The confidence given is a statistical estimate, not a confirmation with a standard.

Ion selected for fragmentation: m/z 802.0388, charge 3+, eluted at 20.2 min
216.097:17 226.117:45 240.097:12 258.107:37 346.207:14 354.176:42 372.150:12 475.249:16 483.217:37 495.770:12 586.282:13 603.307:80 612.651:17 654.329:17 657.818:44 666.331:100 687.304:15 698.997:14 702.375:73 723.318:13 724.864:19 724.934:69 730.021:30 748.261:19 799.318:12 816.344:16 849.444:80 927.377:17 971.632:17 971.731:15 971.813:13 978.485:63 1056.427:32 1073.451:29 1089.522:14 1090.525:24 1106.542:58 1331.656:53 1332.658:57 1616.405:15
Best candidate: NTTQQNEQEPQQEFVQEAQK, 0.99
Molecular formula: C99H154N30O40
Precursor mass error: +0.3 ppm
Intensity explained: 77%
Bond coverage: 11 of 19
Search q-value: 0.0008
Taxon: Spironucleus salmonicida
Observed mass: 2403.095 Da
Peak labels: 346.21: y3 +AQK | 475.25: y4 +E | 603.31: y5 +Q | 702.38: y6 +V | 849.44: y7 +F | 978.49: y8 +E | 1106.54: y9 +Q | 1331.66: y11 +PQ | 666.33: y11++ | 216.10: b2 +NT | 687.30: b6 | 816.34: b7 +E | 1073.45: b9 +QE | 586.28: y5-NH3 | 1089.52: y9-NH3 | 657.82: y11-NH3++ | 799.32: b7-NH3 | 927.38: b8-NH3 | 1056.43: b9-NH3 | 226.12: PQ internal | 240.10: EQ-H2O internal | 258.11: EQ internal | 354.18: PQQ internal | 372.15: QNE internal | 483.22: QEPQ internal | 1332.66: y11 13C

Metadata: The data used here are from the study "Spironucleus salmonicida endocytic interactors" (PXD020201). Origin (species): Spironucleus salmonicida. Recorded for this sample: extract: native anti-HA co-immunoprecipitation eluate. The peptides result from digestion with trypsin. Measurements were performed with Orbitrap Fusion Lumos as the instrument.